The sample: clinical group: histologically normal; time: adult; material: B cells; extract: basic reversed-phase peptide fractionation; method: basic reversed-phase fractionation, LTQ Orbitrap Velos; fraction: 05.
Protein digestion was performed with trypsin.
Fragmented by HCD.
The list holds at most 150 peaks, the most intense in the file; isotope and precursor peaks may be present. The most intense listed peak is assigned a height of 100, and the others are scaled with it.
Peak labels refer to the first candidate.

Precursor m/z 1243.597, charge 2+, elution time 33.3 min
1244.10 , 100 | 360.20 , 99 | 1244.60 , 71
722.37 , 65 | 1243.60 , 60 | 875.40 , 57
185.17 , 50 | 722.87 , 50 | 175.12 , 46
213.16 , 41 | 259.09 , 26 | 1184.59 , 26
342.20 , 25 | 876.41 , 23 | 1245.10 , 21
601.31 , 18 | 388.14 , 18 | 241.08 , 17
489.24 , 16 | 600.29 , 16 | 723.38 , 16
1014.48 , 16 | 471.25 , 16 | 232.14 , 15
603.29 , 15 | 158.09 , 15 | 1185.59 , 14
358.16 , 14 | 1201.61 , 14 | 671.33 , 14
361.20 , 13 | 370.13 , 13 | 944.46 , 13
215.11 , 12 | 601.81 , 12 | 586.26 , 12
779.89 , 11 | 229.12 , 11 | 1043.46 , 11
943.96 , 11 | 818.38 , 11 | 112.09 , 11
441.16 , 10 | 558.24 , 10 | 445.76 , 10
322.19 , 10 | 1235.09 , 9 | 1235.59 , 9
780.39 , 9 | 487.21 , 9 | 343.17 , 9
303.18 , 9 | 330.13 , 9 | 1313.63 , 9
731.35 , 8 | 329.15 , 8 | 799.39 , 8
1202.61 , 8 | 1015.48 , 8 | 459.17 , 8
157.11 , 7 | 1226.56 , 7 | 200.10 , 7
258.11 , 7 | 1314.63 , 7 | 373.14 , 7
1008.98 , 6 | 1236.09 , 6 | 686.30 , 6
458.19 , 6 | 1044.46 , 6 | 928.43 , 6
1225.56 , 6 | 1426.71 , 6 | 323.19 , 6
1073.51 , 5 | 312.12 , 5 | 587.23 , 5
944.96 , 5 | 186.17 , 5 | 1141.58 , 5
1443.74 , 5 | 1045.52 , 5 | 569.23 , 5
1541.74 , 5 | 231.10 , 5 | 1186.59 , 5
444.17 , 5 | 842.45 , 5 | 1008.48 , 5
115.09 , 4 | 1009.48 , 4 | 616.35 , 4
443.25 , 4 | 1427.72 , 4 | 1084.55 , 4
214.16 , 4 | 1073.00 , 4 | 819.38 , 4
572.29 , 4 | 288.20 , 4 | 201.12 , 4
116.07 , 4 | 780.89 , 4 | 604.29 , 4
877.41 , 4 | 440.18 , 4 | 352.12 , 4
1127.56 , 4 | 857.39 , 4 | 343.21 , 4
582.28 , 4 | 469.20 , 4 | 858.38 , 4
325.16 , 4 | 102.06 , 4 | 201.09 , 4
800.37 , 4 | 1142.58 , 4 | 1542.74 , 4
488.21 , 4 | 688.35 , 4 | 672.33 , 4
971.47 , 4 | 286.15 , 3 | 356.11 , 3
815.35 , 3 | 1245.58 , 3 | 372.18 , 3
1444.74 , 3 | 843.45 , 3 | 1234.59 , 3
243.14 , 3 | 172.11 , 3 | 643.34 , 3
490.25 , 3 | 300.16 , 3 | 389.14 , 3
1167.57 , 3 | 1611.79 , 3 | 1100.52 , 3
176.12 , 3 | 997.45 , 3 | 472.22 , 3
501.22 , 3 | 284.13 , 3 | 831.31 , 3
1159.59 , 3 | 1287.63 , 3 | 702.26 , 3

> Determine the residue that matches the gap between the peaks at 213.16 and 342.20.
The gap is 129.04, which matches glutamate (E), residue mass 129.04.

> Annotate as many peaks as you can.
102.06 E immonium, 112.09 R-NH3 immonium, 157.11 y1-H2O, 158.09 y1-NH3, 172.11 int(AQ-CO), 175.12 y1, 176.12 y1 13C, 185.17 a2, 186.17 a2 13C, 200.10 int(AQ), 201.09 int(EA), 201.12 int(VE-CO), 213.16 b2, 214.16 b2 13C, 215.11 y2-NH3, 229.12 int(VE), 231.10 int(EE-CO), 232.14 y2, 241.08 int(EE-H2O), 243.14 int(LE), 258.11 int(QE), 259.09 int(EE), 286.15 y3-NH3, 300.16 int(LEG), 303.18 y3, 312.12 int(EEA-H2O), 329.15 int(EAQ), 330.13 int(EEA), 342.20 b3, 343.17 y4-NH3, 343.21 b3 13C, 358.16 int(VEE), 360.20 y4, 361.20 y4 13C, 370.13 int(EEE-H2O), 373.14 int(QED), 388.14 int(EEE), 389.14 int(EEE) 13C, 443.25 a4, 444.17 int(AQED), 458.19 int(EEAQ), 459.17 int(EEEA), 471.25 b4, 472.22 y5-NH3, 487.21 int(VEEE), 488.21 int(VEEE) 13C, 489.24 y5, 490.25 y5 13C, 582.28 b5-H2O, 586.26 y6-NH3, 600.29 b5, 601.31 y12²⁺, 601.81 y12²⁺ 13C, 603.29 y6, 604.29 y6 13C, 643.34 a6, 671.33 b6, 672.33 b6 13C, 722.37 y14²⁺, 722.87 y14²⁺ 13C, 723.38 y14²⁺ 13C2, 731.35 y7, 779.89 y15²⁺, 780.39 y15²⁺ 13C, 780.89 y15²⁺ 13C2, 799.39 b7, 800.37 y8-H2O, 818.38 y8, 819.38 y8 13C, 857.39 y9-H2O, 858.38 y9-NH3, 875.40 y9, 876.41 y9 13C, 877.41 y9 13C2, 928.43 b8, 943.96 y18²⁺, 944.46 y18²⁺ 13C, 944.96 y18²⁺ 13C2, 1008.48 y19²⁺, 1008.98 y19²⁺ 13C, 1009.48 y19²⁺ 13C2, 1014.48 y10-NH3, 1015.48 y10-NH3 13C, 1043.46 b9, 1044.46 b9 13C, 1073.00 y20²⁺, 1073.51 y20²⁺ 13C, 1127.56 y11-NH3, 1184.59 y12-NH3, 1185.59 y12-NH3 13C, 1186.59 y12-NH3 13C2, 1201.61 y12, 1202.61 y12 13C, 1234.59 parent-H2O²⁺, 1235.09 parent-NH3²⁺, 1235.59 parent-NH3²⁺ 13C, 1236.09 parent-NH3²⁺ 13C2, 1243.60 parent²⁺, 1244.10 parent²⁺ 13C, 1244.60 parent²⁺ 13C2, 1245.10 parent²⁺ 13C3, 1313.63 y13-NH3, 1314.63 y13-NH3 13C, 1426.71 y14-NH3, 1427.72 y14-NH3 13C, 1443.74 y14, 1444.74 y14 13C, 1541.74 y15-NH3, 1542.74 y15-NH3 13C, 1611.79 b14

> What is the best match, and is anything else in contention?
1. IVEEEAQEDLEGLRGSQNEGAGR, secure, 99%

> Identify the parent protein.
Apolipoprotein B receptor (APOBR, Q0VD83), residues 58 to 80.

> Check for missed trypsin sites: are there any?
Missed cleavages: 1; C-terminal to R14.

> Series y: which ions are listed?
y1, y2, y3, y4, y5, y6, y7, y8, y9, y12, y14, y15, y18, y19 and y20.